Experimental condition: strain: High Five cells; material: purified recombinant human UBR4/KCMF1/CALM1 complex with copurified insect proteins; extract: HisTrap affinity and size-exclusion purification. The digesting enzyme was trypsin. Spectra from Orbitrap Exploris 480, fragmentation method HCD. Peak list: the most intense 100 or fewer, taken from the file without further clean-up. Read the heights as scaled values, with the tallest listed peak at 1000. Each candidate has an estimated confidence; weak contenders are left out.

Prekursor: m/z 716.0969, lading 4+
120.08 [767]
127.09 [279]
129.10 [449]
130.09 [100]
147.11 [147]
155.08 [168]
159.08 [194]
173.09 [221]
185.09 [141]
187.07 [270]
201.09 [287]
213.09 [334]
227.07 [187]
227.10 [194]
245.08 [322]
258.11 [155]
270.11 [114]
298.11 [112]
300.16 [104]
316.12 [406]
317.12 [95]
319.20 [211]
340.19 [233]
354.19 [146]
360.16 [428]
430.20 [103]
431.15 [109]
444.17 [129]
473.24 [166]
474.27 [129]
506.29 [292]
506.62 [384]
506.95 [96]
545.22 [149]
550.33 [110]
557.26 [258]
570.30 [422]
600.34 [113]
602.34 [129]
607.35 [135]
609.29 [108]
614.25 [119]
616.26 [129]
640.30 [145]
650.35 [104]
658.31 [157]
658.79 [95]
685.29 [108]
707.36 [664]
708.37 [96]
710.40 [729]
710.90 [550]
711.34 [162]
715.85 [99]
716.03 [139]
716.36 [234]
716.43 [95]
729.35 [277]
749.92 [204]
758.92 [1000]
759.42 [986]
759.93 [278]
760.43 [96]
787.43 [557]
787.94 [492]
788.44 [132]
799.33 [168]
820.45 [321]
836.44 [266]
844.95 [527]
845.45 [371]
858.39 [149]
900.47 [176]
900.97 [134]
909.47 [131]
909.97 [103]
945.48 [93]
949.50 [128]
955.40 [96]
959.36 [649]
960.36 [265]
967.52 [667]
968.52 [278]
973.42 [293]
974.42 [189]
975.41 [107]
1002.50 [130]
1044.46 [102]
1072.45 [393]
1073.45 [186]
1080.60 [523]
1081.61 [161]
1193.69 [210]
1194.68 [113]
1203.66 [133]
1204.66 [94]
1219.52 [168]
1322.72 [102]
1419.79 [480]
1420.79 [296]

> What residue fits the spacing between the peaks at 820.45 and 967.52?
The gap is 147.07, which matches phenylalanine (F), residue mass 147.07.

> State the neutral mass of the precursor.
Applying (m/z − 1.00728) × 4 yields 2860.358 Da.

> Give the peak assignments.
[(147.11, "y1 +K"), (319.20, "y3 +TA"), (570.30, "y6 +GGH"), (707.36, "y7 +H"), (354.19, "y7^2"), (820.45, "y8 +I"), (967.52, "y9 +F"), (1080.60, "y10 +L"), (1193.69, "y11 +L"), (1322.72, "y12 +E"), (1419.79, "y13 +P"), (710.40, "y13^2"), (758.92, "y14^2 +P"), (506.29, "y14^3"), (787.43, "y15^2 +G"), (844.95, "y16^2 +D"), (909.47, "y17^2 +E"), (1002.50, "y19^2 +DA"), (300.16, "b3 +IGE"), (557.26, "b5 +EQ"), (658.31, "b6 +T"), (729.35, "b7 +A"), (858.39, "b8 +E"), (973.42, "b9 +D"), (1044.46, "b10 +A"), (129.10, "y1-18"), (130.09, "y1-17"), (949.50, "y9-18"), (749.92, "y14-18^2"), (836.44, "y16-17^2"), (900.47, "y17-18^2"), (640.30, "b6-18"), (711.34, "b7-18"), (955.40, "b9-18"), (127.09, "int(GP-28)"), (155.08, "int(GP)"), (159.08, "int(GE-28)"), (173.09, "int(TA)"), (187.07, "int(GE)"), (201.09, "int(AE)"), (227.07, "int(ED-18)"), (227.10, "int(PE)"), (245.08, "int(ED)"), (258.11, "int(EQ)"), (270.11, "int(DGP)"), (298.11, "int(GEE-18)"), (316.12, "int(GEE)"), (340.19, "int(PEL)"), (430.20, "int(EQTA)"), (431.15, "int(DAED)"), (444.17, "int(GEEQ)"), (550.33, "int(PPELL)"), (600.34, "int(PELLF)"), (120.08, "imm. F"), (317.12, "int(GEE) iso1"), (506.62, "y14^3 iso1"), (506.95, "y14^3 iso2"), (708.37, "y7 iso1"), (710.90, "y13^2 iso1"), (759.42, "y14^2 iso1"), (759.93, "y14^2 iso2"), (760.43, "y14^2 iso3"), (787.94, "y15^2 iso1"), (788.44, "y15^2 iso2"), (845.45, "y16^2 iso1"), (900.97, "y17-18^2 iso1"), (909.97, "y17^2 iso1"), (968.52, "y9 iso1"), (974.42, "b9 iso1"), (1081.61, "y10 iso1"), (1194.68, "y11 iso1"), (1420.79, "y13 iso1")]

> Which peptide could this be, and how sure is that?
IGEEQTAEDAEDGPPELLFIHGGHTAK
Est. probability: 99%

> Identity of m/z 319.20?
m/z: 319.20 | Ion: y3 | Description: the last 3 residues (TAK), charge 1+